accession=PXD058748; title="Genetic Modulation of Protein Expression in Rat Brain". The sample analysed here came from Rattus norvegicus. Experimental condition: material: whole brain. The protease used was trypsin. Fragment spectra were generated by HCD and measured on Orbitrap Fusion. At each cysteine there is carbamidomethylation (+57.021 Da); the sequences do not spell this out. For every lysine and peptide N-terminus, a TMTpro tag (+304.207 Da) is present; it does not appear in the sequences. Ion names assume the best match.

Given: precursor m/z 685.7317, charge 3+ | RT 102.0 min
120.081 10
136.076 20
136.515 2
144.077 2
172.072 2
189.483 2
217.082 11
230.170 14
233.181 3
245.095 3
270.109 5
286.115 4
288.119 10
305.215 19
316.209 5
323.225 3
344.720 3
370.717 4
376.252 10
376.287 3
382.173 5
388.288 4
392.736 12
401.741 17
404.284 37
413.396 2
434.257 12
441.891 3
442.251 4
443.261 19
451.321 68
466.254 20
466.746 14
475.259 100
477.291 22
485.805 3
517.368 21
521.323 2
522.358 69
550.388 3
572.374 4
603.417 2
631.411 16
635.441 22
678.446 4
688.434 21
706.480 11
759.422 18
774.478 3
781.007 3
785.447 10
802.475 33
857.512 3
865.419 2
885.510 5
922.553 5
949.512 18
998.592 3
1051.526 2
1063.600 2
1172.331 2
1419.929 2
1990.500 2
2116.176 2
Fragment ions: int. NG-CO = 144.08, int. NG = 172.07, int. SE = 217.08, int. ASE-H2O = 270.11, int. NGN = 286.12, int. ASE = 288.12, cleaved tag = 305.22, a1+ = 376.29, b1+ = 404.28, y1+ = 451.32, b2+ = 517.37, y2+ = 522.36, a3+ = 603.42, b3+ = 631.41, y3+ = 635.44, b4+ = 688.43, y4+ = 706.48, a5+ = 774.48, b5-NH3+ = 785.45, b5+ = 802.48, b6-CH4SO+ = 885.51, y6+ = 922.55, b6+ = 949.51, b7-CH4SO+ = 998.59
ID: VLNGNM[Oxidation]LASEALAK
P(correct): 0.99
Monoisotopic mass: 2054.1691 Da | Precursor mass error: +2.0 ppm | Matched intensity: 52% | Bonds covered: 11 of 13 | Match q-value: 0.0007 | From protein: inositol-1,4-bisphosphate 1-phosphatase (Inpp1, A0ABK0LV86) | Location: 157-170 | Taxon: Rattus norvegicus | Order not shown by the fragments: L7-A8, S9-E10